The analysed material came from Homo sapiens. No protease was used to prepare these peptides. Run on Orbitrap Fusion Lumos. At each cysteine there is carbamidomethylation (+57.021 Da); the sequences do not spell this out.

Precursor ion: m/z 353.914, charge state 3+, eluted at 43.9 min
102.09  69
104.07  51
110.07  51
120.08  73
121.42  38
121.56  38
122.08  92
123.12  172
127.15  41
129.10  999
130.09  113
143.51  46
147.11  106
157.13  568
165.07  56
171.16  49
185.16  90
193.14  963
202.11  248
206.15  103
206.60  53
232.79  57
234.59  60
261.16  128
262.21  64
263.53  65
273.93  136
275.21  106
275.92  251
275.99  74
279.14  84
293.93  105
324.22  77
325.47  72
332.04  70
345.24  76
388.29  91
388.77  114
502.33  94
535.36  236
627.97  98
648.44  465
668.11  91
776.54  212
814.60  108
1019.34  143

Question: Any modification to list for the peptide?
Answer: Negative.

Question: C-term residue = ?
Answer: Lysine (K).

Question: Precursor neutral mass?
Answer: 1058.720 Da, the result of (m/z minus 1.00728) times 3.

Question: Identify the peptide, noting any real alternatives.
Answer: {"AIVKLFLKK": "very strong"}

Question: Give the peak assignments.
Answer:
| m/z | ion |
|---|---|
| 129.10 | y1-18 |
| 157.13 | a2 |
| 648.44 | y5 |
| 535.36 | y4 |
| 776.54 | y6 |
| 388.77 | y6(2+) |
| 130.09 | y1-17 |
| 147.11 | y1 |
| 275.21 | y2 |
| 502.33 | int(KLFL) |
| 388.29 | y3 |
| 120.08 | imm(F) |

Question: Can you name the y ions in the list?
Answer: y1, y2, y3, y4, y5 and y6.

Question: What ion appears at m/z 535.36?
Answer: At m/z 535.36: y4, corresponding to the last 4 residues (FLKK), charge 1+.